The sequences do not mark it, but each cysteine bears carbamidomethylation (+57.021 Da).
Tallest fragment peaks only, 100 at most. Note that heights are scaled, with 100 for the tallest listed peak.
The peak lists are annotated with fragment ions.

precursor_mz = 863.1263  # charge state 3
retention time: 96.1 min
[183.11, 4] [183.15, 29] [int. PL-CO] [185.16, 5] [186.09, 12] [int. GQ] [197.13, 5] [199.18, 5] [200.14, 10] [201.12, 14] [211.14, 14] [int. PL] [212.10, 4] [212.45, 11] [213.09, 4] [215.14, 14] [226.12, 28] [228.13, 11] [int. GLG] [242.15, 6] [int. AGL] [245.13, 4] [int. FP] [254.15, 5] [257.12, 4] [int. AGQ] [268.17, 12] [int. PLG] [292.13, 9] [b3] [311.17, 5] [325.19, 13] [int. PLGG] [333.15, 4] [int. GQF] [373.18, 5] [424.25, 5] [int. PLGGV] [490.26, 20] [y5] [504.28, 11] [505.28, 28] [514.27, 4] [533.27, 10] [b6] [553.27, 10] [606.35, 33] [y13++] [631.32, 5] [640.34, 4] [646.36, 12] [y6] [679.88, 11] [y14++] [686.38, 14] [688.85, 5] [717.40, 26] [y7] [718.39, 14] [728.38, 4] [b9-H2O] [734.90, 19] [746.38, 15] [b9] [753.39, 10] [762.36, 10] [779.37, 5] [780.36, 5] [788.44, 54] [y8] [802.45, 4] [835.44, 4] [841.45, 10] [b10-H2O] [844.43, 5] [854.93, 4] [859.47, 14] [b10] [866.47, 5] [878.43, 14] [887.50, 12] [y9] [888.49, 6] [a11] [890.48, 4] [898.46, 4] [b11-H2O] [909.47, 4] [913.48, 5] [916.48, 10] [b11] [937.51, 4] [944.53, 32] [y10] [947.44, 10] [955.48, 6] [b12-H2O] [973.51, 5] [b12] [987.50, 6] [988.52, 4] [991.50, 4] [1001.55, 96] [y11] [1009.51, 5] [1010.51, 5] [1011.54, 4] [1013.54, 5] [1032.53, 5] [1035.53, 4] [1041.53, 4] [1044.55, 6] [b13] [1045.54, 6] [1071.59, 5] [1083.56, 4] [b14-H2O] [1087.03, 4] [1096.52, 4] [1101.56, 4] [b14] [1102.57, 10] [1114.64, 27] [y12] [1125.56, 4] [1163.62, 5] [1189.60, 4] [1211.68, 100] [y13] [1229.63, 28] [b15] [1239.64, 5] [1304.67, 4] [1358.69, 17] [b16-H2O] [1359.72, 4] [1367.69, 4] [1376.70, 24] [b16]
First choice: YGAAGLGGVLGGAGQFPLGGVAARPGFGL (99%)
Modifications: none
Organism: Homo sapiens
Neutral mass: 2586.357 Da
Order not fixed by the main ion series: Y1-A3, A4-L6, G7-V9, P25-L29

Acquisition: The sample is from Homo sapiens. Tandem mass spectra were obtained by HCD.